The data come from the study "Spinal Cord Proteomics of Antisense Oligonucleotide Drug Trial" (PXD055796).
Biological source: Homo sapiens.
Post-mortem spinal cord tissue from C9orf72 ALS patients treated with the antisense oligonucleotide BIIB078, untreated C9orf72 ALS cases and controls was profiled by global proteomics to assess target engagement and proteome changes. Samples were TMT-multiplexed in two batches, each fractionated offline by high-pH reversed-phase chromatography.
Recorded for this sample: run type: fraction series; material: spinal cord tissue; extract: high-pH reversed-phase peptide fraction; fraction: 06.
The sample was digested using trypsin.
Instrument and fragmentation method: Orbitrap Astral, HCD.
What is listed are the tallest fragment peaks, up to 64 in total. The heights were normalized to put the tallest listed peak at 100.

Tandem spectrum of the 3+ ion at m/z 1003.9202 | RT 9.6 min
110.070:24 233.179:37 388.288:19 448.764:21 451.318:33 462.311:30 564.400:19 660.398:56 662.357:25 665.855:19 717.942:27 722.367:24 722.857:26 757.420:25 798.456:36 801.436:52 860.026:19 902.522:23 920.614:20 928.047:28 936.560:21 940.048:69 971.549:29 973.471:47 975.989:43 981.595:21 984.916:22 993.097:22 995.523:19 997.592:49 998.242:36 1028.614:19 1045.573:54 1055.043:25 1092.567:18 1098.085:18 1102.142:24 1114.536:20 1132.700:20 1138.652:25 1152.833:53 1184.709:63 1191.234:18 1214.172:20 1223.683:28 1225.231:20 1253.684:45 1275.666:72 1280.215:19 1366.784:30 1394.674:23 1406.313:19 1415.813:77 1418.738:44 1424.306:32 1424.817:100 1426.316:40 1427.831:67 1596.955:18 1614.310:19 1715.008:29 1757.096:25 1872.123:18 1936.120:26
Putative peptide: [TMTpro]-QQVHVELDVAK[TMTpro]PDLTAALK[TMTpro] and a sodium ion in place of a proton (+21.982 Da), position not fixed by the fragments
Probability: 0.90
Next best: none
Taxon: Homo sapiens
Interpreted peaks:
mz,ion
451.32,y1
564.40,y2
920.61,y6
1757.10,y11
1872.12,y12
936.56,y12 2+
993.10,y13 2+
1225.23,y17 2+
660.40,b3
448.76,b5 2+
1138.65,b7
1253.68,b8
1045.57,b13 2+
1102.14,b14 2+
1223.68,b17 2+
1280.22,b18 2+
928.05,y12-NH3 2+
1936.12,b12-NH3
998.24,p-NH3 3+
110.07,immonium H